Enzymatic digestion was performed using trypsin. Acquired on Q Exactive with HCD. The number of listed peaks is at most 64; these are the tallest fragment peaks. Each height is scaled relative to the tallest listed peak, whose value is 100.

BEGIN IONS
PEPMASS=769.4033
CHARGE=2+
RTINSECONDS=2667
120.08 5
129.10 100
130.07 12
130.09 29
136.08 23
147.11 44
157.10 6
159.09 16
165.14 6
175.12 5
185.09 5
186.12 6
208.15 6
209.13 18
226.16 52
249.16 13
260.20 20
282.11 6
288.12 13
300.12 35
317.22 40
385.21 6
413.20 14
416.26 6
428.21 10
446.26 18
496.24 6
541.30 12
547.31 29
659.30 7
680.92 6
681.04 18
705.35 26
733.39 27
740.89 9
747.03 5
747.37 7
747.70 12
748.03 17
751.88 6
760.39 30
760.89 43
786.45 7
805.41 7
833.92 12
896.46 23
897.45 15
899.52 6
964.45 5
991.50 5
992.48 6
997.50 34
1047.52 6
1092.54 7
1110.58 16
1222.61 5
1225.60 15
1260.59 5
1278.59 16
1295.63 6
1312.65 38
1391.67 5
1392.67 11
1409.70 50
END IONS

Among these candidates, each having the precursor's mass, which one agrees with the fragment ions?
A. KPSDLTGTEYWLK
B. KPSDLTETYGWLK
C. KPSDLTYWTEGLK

C
Ion types: b and y; matched: 15 for A, 15 for B and 22 for C.

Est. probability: 99%
Labelled peaks:
| m/z | ion |
|---|---|
| 129.10 | y1-H2O |
| 130.09 | y1-NH3 |
| 136.08 | imm Y |
| 147.11 | y1 |
| 157.10 | internal-PS-CO |
| 159.09 | imm W |
| 185.09 | internal-PS |
| 208.15 | b2-H2O |
| 209.13 | b2-NH3 |
| 226.16 | b2 |
| 260.20 | y2 |
| 282.11 | internal-PSD-H2O |
| 288.12 | internal-TEG |
| 300.12 | internal-PSD |
| 317.22 | y3 |
| 413.20 | internal-PSDL |
| 428.21 | b4 |
| 446.26 | y4 |
| 496.24 | b8 2+ |
| 541.30 | b5 |
| 547.31 | y5 |
| 705.35 | y12 2+ |
| 733.39 | y6 |
| 760.39 | precursor-H2O 2+ |
| 760.89 | precursor-NH3 2+ |
| 805.41 | b7 |
| 896.46 | y7 |
| 991.50 | b8 |
| 997.50 | y8 |
| 1092.54 | b9 |
| 1110.58 | y9 |
| 1225.60 | y10 |
| 1260.59 | b11-H2O |
| 1278.59 | b11 |
| 1295.63 | y11-NH3 |
| 1312.65 | y11 |
| 1391.67 | b12 |
| 1392.67 | y12-NH3 |
| 1409.70 | y12 |